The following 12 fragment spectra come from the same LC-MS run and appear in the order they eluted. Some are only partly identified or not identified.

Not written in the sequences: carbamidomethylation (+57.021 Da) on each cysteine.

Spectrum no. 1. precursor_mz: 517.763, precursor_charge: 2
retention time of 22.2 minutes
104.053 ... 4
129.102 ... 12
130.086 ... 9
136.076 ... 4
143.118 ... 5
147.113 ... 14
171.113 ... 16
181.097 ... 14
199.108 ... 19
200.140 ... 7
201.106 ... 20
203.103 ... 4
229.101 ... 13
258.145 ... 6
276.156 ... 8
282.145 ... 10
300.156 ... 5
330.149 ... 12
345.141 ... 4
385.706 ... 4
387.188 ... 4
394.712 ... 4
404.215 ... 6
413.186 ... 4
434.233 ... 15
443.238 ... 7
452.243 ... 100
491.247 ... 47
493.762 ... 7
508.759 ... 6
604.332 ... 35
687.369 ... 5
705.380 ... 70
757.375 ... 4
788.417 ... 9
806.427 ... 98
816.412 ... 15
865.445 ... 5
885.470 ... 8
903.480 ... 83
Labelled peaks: y1+ (147.113); y2+ (276.156); y3+ (404.215); y4+ (491.247); y5+ (604.332); y6+ (705.380); y7+ (806.427); y8+ (903.480); y8++ (452.243); b2+ (229.101); b3+ (330.149); y1-H2O+ (129.102); y1-NH3+ (130.086); y2-H2O+ (258.145); y3-NH3+ (387.188); y6-H2O+ (687.369); y7-H2O+ (788.417); y7-H2O++ (394.712); y8-H2O+ (885.470); y8-H2O++ (443.238); b4-H2O+ (413.186); a2+ (201.106); prec-H2O++ (508.759); internal-PT-CO (171.113); internal-PT-H2O (181.097); internal-PT (199.108); internal-TT (203.103); internal-PTT-H2O (282.145); internal-PTT (300.156); internal-SQE (345.141); imm. M (104.053)
Top hit: MPTTISQEK
ID confidence: 99%
Calculated mass: 1033.5114 Da
Bond coverage: 8 of 8
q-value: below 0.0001
Residues the ladder does not order: none

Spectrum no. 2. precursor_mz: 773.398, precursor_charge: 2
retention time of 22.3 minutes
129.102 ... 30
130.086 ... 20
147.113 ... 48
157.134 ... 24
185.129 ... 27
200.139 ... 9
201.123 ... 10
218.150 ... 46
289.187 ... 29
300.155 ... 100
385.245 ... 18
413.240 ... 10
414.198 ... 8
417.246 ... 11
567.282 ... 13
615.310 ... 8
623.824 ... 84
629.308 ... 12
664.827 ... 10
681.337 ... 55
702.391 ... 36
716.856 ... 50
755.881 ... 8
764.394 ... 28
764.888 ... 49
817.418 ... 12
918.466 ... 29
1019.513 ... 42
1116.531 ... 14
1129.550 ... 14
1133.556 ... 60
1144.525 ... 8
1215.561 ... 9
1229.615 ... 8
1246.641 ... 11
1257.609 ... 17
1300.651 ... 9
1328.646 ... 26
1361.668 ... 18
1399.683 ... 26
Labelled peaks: y1+ (147.113); y2+ (218.150); y3+ (289.187); y4+ (417.246); y6+ (702.391); y7+ (817.418); y8+ (918.466); y9+ (1019.513); y10+ (1133.556); y10++ (567.282); y11+ (1246.641); y11++ (623.824); y12+ (1361.668); y12++ (681.337); y13++ (716.856); b2+ (185.129); b3+ (300.155); b4+ (413.240); b10+ (1129.550); b11+ (1257.609); b11++ (629.308); b12+ (1328.646); b12++ (664.827); b13+ (1399.683); y1-H2O+ (129.102); y1-NH3+ (130.086); y2-H2O+ (200.139); y2-NH3+ (201.123); y10-NH3+ (1116.531); y11-NH3+ (1229.615); y11-NH3++ (615.310); a2+ (157.134); a4+ (385.245); a12+ (1300.651); prec-H2O++ (764.394); prec-NH3++ (764.888); internal-ADLN (414.198)
Top hit: IADLNTTDREQAAK
ID confidence: 99%
Calculated mass: 1544.7794 Da
Bond coverage: 12 of 13
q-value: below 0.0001
Residues the ladder does not order: R9-E10

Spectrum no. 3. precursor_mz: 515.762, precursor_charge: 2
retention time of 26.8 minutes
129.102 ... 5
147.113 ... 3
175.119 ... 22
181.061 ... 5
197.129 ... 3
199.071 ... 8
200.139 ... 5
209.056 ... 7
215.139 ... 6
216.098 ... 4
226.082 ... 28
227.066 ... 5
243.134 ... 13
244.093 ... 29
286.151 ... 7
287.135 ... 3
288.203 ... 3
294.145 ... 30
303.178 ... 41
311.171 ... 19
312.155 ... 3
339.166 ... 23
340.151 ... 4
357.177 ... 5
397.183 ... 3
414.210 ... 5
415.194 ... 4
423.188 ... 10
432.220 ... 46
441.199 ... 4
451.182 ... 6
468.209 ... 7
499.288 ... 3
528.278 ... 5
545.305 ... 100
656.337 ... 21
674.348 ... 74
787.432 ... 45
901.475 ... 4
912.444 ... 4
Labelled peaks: y1+ (175.119); y2+ (303.178); y3+ (432.220); y4+ (545.305); y5+ (674.348); y6+ (787.432); y7+ (901.475); b2+ (244.093); b3+ (357.177); y2-NH3+ (286.151); y3-H2O+ (414.210); y3-NH3+ (415.194); y4-NH3+ (528.278); y5-H2O+ (656.337); b2-H2O+ (226.082); b2-NH3+ (227.066); b3-H2O+ (339.166); b3-NH3+ (340.151); b4-H2O+ (468.209); a2+ (216.098); internal-LE-CO (215.139); internal-LE (243.134)
Top hit: ENLELEQR
ID confidence: 99%
Calculated mass: 1029.5091 Da
Bond coverage: 7 of 7
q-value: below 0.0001
Residues the ladder does not order: none

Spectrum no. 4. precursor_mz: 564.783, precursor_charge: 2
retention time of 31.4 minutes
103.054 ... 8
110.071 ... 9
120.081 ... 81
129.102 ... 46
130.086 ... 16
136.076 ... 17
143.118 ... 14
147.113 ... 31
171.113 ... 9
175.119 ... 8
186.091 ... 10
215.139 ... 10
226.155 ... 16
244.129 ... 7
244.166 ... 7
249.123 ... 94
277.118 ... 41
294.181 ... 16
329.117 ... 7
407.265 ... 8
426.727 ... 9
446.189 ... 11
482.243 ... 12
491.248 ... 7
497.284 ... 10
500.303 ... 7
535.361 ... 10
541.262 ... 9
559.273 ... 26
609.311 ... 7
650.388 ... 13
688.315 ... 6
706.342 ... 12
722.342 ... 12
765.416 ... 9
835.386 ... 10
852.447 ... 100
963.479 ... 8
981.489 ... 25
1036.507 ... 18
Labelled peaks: y1+ (147.113); y2+ (294.181); y3+ (407.265); y4+ (535.361); y5+ (650.388); y6+ (765.416); y7+ (852.447); y7++ (426.727); y8+ (981.489); y8++ (491.248); b2+ (277.118); b7+ (835.386); y1-H2O+ (129.102); y1-NH3+ (130.086); y8-H2O+ (963.479); y8-H2O++ (482.243); a2+ (249.123); internal-DK (244.129); internal-SDDK (446.189); imm. F (120.081)
Top hit: FESDDKIFK
ID confidence: 99%
Calculated mass: 1127.5499 Da
Bond coverage: 8 of 8
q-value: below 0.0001
Residues the ladder does not order: none

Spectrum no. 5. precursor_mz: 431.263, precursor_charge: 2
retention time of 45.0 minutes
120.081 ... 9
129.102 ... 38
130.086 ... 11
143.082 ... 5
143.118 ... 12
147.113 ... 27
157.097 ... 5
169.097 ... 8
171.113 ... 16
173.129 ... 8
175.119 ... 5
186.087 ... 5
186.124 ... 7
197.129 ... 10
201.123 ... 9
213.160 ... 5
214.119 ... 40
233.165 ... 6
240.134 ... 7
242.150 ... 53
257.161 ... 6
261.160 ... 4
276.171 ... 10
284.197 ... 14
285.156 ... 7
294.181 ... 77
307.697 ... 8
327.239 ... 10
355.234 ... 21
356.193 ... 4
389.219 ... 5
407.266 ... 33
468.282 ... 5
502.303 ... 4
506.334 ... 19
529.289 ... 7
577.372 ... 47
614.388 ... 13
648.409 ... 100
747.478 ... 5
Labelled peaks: y1+ (147.113); y2+ (294.181); y3+ (407.266); y4+ (506.334); y5+ (577.372); y6+ (648.409); y7+ (747.478); b3+ (214.119); b4+ (285.156); b5+ (356.193); y1-H2O+ (129.102); y1-NH3+ (130.086); y2-H2O+ (276.171); a3+ (186.124); a4+ (257.161); internal-AA (143.082); internal-VA-CO (143.118); internal-GV (157.097); internal-VA (171.113); internal-VI (213.160); internal-IF-CO (233.165); internal-VAA (242.150); internal-IF (261.160); internal-AVI (284.197); internal-AAVI (355.234); imm. F (120.081)
Top hit: GGVAAVIFK
ID confidence: 99%
Calculated mass: 860.5120 Da
Bond coverage: 7 of 8
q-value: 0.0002
Residues the ladder does not order: none

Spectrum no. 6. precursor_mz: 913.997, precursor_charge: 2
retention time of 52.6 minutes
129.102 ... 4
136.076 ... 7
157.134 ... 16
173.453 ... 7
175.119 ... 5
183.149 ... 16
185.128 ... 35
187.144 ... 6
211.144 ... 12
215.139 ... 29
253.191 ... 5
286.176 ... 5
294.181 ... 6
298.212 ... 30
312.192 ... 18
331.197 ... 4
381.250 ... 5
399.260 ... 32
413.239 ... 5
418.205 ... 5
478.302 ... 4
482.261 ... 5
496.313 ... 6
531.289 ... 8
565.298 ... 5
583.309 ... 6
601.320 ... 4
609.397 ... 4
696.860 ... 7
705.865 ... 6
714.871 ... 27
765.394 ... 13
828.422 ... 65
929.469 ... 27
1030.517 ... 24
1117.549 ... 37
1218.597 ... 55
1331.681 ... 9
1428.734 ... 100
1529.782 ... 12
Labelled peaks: y1+ (175.119); y3+ (418.205); y4+ (531.289); y7+ (828.422); y8+ (929.469); y9+ (1030.517); y10+ (1117.549); y11+ (1218.597); y12+ (1331.681); y13+ (1428.734); y13++ (714.871); y14+ (1529.782); y14++ (765.394); b2+ (185.128); b3+ (298.212); b4+ (399.260); b5+ (496.313); b6+ (609.397); y13-H2O++ (705.865); b4-H2O+ (381.250); b5-H2O+ (478.302); a2+ (157.134); internal-PI-CO (183.149); internal-IT-CO (187.144); internal-PI (211.144); internal-IT (215.139); internal-ITP-H2O (294.181); internal-ITP (312.192); internal-TPIT (413.239); internal-PITSTT (601.320)
Top hit: AIITPITSTTPAEINER
ID confidence: 99%
Calculated mass: 1825.9785 Da
Bond coverage: 12 of 16
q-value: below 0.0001
Residues the ladder does not order: A1-I2, P11-E13, N15-E16

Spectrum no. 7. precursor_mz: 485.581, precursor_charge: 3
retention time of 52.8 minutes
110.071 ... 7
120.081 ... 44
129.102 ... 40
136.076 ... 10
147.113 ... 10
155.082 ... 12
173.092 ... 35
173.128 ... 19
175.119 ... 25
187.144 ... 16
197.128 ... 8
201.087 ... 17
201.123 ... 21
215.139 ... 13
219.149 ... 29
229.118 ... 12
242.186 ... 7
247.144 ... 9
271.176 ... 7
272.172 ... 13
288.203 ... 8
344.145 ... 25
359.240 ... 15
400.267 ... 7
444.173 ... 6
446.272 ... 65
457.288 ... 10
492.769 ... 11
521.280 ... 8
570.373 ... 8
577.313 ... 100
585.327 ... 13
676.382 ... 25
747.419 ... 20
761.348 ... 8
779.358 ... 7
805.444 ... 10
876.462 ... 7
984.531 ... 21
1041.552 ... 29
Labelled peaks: y1+ (175.119); y2+ (288.203); y3+ (359.240); y4+ (446.272); y5+ (577.313); y6+ (676.382); y7+ (747.419); y8+ (876.462); b2+ (247.144); b8+ (779.358); y2-NH3+ (271.176); b8-H2O+ (761.348); a2+ (219.149); internal-EA-CO (173.092); internal-EA (201.087); imm. F (120.081)
Top hit: FVSSGTEAVMSAIR
ID confidence: 99%
Calculated mass: 1453.7235 Da
Bond coverage: 9 of 13
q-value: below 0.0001
Residues the ladder does not order: F1-V2, S3-T6

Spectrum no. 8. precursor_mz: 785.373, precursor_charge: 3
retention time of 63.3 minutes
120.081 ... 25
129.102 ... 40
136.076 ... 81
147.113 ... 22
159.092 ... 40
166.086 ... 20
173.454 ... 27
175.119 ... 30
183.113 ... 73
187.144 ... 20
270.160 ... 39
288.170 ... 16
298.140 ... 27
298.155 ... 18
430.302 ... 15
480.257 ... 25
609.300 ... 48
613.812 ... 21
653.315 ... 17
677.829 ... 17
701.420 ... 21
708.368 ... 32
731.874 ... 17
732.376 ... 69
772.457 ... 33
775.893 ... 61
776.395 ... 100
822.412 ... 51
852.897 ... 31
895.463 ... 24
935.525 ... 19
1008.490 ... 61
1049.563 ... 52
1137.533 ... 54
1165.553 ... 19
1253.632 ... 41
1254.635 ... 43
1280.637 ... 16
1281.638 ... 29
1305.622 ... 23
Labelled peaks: y1+ (175.119); y10++ (613.812); y14++ (852.897); imm. F (120.081); imm. Y (136.076)
Top hit: EMYLIYGEEPHEFTPTIER
ID confidence: 60%

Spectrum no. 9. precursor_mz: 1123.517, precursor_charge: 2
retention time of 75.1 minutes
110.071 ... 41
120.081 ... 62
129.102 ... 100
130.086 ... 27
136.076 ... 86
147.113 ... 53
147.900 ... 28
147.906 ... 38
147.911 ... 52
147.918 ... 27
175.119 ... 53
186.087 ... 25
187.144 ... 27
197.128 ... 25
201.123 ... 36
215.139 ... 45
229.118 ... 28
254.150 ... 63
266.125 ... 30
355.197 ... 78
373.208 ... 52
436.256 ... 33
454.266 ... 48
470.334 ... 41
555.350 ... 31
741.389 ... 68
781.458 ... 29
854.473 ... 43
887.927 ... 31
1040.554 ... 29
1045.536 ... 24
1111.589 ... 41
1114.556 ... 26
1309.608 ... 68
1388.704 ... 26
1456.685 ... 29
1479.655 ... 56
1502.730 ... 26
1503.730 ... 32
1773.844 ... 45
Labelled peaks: y1+ (147.113); y12+ (1309.608); y13+ (1456.685); y1-H2O+ (129.102); y1-NH3+ (130.086); imm. F (120.081); imm. Y (136.076)
Top hit: MAQTAMGVFPSVDDAMNAVYK
ID confidence: 60%

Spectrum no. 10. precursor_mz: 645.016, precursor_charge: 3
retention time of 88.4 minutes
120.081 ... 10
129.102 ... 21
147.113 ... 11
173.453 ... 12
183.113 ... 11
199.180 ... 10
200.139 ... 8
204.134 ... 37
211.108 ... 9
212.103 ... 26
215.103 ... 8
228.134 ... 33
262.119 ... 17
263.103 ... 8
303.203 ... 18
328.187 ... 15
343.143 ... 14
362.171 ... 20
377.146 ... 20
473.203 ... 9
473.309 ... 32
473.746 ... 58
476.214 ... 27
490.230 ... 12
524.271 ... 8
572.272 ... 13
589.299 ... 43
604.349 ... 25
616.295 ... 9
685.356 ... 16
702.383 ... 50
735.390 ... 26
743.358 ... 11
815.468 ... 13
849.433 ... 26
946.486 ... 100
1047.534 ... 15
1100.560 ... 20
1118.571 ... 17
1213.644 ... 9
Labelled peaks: y1+ (147.113); y2+ (204.134); y3+ (303.203); y5+ (473.309); y6+ (604.349); y7+ (735.390); y8+ (849.433); y9+ (946.486); y9++ (473.746); y10+ (1047.534); y10++ (524.271); y11+ (1118.571); b2+ (228.134); b4+ (490.230); b5+ (589.299); b6+ (702.383); b7+ (815.468); y1-H2O+ (129.102); y11-H2O+ (1100.560); y12-H2O+ (1213.644); b2-NH3+ (211.108); b4-NH3+ (473.203); b5-NH3+ (572.272); b6-NH3+ (685.356); a2+ (200.139); internal-PN (212.103); internal-DV (215.103); internal-NF (262.119); internal-FD (263.103); internal-DVL (328.187); internal-PNM (343.143); internal-FDV (362.171); internal-NFD (377.146); internal-NFDV (476.214); imm. F (120.081)
Top hit: INFDVLIATPNMMGLVGK
ID confidence: 99%
Calculated mass: 1932.0213 Da
Bond coverage: 14 of 17
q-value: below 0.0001
Residues the ladder does not order: I1-N2, F3-D4, G14-L15

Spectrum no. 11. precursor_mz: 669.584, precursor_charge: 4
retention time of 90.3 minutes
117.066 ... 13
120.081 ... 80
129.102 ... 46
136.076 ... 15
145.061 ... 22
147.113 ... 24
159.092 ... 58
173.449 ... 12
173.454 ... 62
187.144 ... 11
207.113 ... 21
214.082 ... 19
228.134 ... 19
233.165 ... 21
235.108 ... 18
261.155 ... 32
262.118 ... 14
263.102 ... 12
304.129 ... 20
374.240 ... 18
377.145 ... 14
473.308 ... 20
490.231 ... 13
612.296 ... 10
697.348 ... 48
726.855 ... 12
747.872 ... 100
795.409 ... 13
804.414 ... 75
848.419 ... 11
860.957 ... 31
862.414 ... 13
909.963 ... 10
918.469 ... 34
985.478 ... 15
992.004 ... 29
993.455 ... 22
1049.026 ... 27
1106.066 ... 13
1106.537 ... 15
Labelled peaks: y1+ (147.113); y2+ (261.155); y3+ (374.240); y4+ (473.308); y7+ (848.419); y8+ (985.478); y10++ (612.296); y12++ (697.348); y13++ (747.872); y14++ (804.414); y15++ (860.957); y16++ (918.469); y17++ (992.004); y18++ (1049.026); b2+ (145.061); y1-H2O+ (129.102); y14-H2O++ (795.409); y16-NH3++ (909.963); b3-H2O+ (214.082); a2+ (117.066); internal-SF-CO (207.113); internal-LN (228.134); internal-SF (235.108); internal-NF (262.118); internal-FD (263.102); internal-NFD (377.145); internal-LNFD (490.231); imm. F (120.081)
Top hit: GSSSFLNFDILTGLTHHMEDVLNK
ID confidence: 99%
Calculated mass: 2674.3061 Da
Bond coverage: 15 of 23
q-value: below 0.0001
Residues the ladder does not order: G1-S2, S3-L6, G13-L14, T15-H16, M18-D20

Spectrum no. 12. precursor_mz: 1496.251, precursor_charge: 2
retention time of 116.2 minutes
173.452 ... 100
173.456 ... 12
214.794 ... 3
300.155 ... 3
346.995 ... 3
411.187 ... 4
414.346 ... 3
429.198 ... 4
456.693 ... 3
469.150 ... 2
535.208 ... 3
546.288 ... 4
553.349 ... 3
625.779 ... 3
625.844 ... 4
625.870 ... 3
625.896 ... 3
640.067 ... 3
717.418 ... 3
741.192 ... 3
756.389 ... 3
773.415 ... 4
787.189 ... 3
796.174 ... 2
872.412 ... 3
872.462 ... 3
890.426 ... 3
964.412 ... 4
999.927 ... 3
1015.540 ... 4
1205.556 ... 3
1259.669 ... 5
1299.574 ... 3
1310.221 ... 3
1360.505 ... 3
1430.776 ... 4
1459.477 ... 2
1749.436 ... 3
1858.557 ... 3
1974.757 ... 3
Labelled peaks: y6+ (546.288); y8+ (773.415); y10+ (1015.540); y12+ (1259.669); b4+ (429.198); b8+ (890.426); y8-NH3+ (756.389); b4-H2O+ (411.187); b8-H2O+ (872.412)
Top hit: EIADLYNAIDDETVAVMIELVQGEGGVK
ID confidence: 60%

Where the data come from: Species in the dataset: Sulfurospirillum multivorans and Sulfurospirillum cavolei NBRC 109482. Sample details: material: cells; extract: crude extract, short SDS gel cleanup. Enzymatic digestion was performed using trypsin. Tandem mass spectra were obtained on Orbitrap Fusion by means of HCD fragmentation.